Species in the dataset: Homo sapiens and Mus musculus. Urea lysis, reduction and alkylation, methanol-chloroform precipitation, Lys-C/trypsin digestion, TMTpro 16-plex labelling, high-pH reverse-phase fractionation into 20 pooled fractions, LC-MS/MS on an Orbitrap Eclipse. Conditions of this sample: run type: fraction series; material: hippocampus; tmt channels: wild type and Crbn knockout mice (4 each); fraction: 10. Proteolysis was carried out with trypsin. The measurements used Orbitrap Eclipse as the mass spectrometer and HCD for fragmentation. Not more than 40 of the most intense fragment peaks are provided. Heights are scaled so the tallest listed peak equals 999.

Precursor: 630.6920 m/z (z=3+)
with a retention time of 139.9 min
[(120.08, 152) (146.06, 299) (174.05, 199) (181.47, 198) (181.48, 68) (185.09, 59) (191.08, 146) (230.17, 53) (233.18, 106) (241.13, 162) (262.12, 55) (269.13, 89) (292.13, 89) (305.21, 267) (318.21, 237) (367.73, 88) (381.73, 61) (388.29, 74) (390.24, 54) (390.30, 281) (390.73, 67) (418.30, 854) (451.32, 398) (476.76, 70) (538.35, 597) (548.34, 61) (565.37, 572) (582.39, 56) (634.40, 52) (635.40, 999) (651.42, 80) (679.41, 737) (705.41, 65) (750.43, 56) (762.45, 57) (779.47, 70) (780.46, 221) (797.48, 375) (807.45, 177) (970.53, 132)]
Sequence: [+304.2071]-IFNTW[+3.9949]LGDPSK[+304.2071] (90%)
Chemical formula: C75[13C]14H138N16[15N]4O24 | Error: -0.1 ppm | Share of listed intensity explained: 71% | Backbone bonds with an ion: 10 of 10 | Precursor neutral mass: 1889.054 Da
Peaks accounted for: y1 +K[+304.2071] 451.32, y2 +S 538.35, y3 +P 635.40, y3^2+ 318.21, y4 +D 750.43, y5 +G 807.45, b1 +[+304.2071]-I 418.30, b2 +F 565.37, b3 +N 679.41, b4 +T 780.46, b5 +W[+3.9949] 970.53, b4-H2O 762.45, a1 390.30, a3 651.42, internal PS 185.09, internal FN 262.12, internal TW[+3.9949] 292.13, immonium F 120.08, tag ion 305.21